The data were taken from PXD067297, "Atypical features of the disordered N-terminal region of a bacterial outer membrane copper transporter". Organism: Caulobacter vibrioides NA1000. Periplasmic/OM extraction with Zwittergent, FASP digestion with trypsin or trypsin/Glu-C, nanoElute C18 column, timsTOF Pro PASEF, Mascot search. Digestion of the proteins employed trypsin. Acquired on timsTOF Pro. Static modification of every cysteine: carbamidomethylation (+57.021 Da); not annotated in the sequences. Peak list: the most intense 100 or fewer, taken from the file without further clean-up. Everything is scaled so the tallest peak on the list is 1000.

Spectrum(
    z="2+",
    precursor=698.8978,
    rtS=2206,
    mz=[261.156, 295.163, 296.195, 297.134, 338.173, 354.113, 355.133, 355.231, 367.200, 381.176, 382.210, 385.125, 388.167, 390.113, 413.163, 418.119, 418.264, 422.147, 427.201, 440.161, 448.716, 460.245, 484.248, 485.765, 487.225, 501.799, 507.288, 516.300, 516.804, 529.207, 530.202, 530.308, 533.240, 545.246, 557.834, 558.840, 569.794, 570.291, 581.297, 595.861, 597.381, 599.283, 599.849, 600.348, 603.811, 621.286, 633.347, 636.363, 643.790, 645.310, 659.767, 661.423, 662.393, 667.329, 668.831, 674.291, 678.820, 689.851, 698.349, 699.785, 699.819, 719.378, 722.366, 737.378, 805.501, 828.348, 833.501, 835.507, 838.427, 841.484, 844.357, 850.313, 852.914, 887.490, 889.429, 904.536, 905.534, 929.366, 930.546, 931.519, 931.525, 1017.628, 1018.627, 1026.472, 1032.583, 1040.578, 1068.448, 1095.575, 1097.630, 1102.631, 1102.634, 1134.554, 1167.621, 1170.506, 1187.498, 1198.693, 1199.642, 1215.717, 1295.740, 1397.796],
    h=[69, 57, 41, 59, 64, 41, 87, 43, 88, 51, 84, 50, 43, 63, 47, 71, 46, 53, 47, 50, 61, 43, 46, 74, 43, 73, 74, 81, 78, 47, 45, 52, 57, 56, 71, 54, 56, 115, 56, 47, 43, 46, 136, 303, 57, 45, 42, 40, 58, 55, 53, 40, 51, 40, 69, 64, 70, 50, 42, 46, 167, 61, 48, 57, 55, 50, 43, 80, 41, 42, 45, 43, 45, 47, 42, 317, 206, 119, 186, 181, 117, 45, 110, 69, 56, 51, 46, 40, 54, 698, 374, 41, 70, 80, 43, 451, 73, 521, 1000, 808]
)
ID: TPPAVNRPVVALY
Chance of being right: 98%
Elemental formula: C65H105N17O17
Calculated mass: 1395.7874 Da
Matched intensity: 31%
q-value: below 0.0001
Organism: Caulobacter vibrioides
Order taken from the database: P3-A4, N6-V10
Ion assignments: y2 (295.163), y8 (931.525), y11 (1198.693), y11^2 (599.849), y12 (1295.740), b4 (367.200), b10^2 (516.300), b11 (1102.634), b12 (1215.717), y9-NH3^2 (507.288), b7-NH3 (719.378), int(PVV) (296.195), int(PAVN) (382.210), b10^2+i (516.804)